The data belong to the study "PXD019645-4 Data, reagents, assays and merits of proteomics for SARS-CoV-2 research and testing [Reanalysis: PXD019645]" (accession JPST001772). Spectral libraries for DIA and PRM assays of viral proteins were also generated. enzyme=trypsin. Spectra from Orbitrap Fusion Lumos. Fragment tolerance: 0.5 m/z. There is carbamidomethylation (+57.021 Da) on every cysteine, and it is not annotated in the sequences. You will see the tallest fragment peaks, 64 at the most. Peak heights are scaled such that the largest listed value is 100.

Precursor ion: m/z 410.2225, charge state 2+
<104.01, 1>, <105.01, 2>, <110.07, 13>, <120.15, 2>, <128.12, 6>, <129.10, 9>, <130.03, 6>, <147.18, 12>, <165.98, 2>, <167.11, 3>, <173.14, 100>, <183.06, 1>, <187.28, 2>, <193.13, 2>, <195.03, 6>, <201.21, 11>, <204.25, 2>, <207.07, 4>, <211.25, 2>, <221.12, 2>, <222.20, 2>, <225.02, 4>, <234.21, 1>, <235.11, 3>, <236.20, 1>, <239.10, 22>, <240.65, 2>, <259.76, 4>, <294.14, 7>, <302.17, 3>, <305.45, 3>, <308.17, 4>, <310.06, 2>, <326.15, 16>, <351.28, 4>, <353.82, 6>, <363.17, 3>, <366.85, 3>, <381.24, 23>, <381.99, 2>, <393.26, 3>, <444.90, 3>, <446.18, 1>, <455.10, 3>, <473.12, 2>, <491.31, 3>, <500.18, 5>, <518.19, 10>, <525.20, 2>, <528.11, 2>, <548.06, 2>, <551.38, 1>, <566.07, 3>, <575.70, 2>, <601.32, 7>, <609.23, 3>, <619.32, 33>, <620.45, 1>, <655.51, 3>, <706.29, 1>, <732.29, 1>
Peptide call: SITHSFK (confidence 50%); or SLTHSFK (confidence 50%)
Assignments for the leading candidate: [(173.14, "a2"), (619.32, "y5"), (381.24, "y3"), (110.07, "H immonium"), (147.18, "y1"), (201.21, "b2"), (518.19, "y4"), (129.10, "y1-H2O"), (601.32, "y5-H2O"), (294.14, "y2"), (500.18, "y4-H2O"), (302.17, "b3"), (363.17, "y3-H2O"), (120.15, "F immonium"), (620.45, "y5 M+1")]